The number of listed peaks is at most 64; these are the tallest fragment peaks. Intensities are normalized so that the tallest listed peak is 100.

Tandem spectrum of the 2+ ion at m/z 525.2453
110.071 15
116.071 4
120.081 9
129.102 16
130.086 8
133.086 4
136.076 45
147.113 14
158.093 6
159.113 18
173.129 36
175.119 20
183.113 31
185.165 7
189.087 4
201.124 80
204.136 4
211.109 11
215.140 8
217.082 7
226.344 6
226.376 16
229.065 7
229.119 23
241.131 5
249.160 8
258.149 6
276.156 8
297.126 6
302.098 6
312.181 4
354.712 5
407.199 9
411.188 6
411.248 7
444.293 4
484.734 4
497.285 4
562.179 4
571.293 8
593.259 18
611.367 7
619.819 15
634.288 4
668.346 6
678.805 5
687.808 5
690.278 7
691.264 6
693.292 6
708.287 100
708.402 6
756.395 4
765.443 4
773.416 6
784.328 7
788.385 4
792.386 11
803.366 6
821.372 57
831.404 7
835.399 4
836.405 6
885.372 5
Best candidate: EVLN(+0.98)GEMEK
Chance of being right: 0.99
PTMs: deamidation on N4
Chemical formula: C43H72N10O18S
Calculated mass: 1048.4747 Da
Error: +1.3 ppm
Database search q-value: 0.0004
Protein: Ataxin-1 (ATXN1, P54253)
Residues: 322-330
Taxon: Homo sapiens
Order not shown by the fragments: E1-V2, G5-E6
Explained peaks:
- 147.113: y1
- 276.156: y2
- 407.199: y3
- 593.259: y5
- 708.287: y6
- 821.372: y7
- 411.188: y7++
- 229.119: b2
- 129.102: y1-H2O
- 130.086: y1-NH3
- 690.278: y6-H2O
- 691.264: y6-NH3
- 803.366: y7-H2O
- 211.109: b2-H2O
- 885.372: b8-H2O
- 201.124: a2
- 302.098: int. N(+0.98)GE

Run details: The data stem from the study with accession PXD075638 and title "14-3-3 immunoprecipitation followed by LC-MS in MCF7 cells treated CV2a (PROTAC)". Species of origin: Homo sapiens. Sample conditions: strain: MCF7; material: cells; extract: pan-14-3-3 immunoprecipitation. Peptides were produced with trypsin as the protease. Mass spectrometer: Orbitrap Exploris 480. Fragmentation method: HCD.